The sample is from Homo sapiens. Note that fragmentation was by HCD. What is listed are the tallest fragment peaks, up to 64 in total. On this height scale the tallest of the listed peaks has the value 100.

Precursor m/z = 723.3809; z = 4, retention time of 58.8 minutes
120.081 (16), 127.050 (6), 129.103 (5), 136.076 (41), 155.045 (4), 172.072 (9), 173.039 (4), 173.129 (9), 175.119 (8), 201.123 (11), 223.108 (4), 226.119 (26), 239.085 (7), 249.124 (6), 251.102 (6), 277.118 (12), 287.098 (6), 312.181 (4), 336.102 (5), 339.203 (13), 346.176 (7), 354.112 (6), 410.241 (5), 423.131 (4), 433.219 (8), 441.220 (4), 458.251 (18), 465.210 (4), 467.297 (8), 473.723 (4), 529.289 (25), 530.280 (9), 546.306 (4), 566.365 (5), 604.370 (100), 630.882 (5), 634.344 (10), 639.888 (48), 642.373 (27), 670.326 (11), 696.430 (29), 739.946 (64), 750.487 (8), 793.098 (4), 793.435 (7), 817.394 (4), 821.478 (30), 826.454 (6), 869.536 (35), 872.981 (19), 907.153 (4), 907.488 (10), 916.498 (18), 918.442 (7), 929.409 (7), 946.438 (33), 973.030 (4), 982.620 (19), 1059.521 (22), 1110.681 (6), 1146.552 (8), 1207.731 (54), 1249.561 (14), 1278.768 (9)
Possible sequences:
1) NDQVRFELSC(+57.02)YSLAPQIKVIAPWR	high
Molecular formula: C131H204N36O36S
Share of listed intensity explained: 74%
Cleavages seen: 12 of 23
Protein: Argininosuccinate synthase (ASS1, P00966)
Species: Homo sapiens
Neutral mass: 2889.494 Da
Order not shown by the fragments: N1-C10, K18-V19, P22-W23
Annotated peaks: 120.081 [Imm-F] | 136.076 [Imm-Y] | 173.129 [internal LS-28] | 175.119 [y1] | 201.123 [internal LS] | 223.108 [internal YS-28] | 226.119 [internal PQ] | 249.124 [internal FE-28] | 251.102 [internal YS] | 277.118 [internal FE] | 339.203 [internal PQI] | 410.241 [internal LAPQ] | 433.219 [internal RFE] | 441.220 [y3-17] | 458.251 [y3] | 467.297 [internal PQIK] | 529.289 [y4] | 546.306 [internal RFEL] | 566.365 [internal PQIKV] | 604.370 [y10^2] | 639.888 [y11^2] | 642.373 [y5] | 696.430 [y12^2] | 739.946 [y13^2] | 821.478 [y14^2] | 869.536 [y7] | 946.438 [b16-17^2] | 982.620 [y8] | 1110.681 [y9] | 1207.731 [y10] | 1249.561 [b10] | 1278.768 [y11]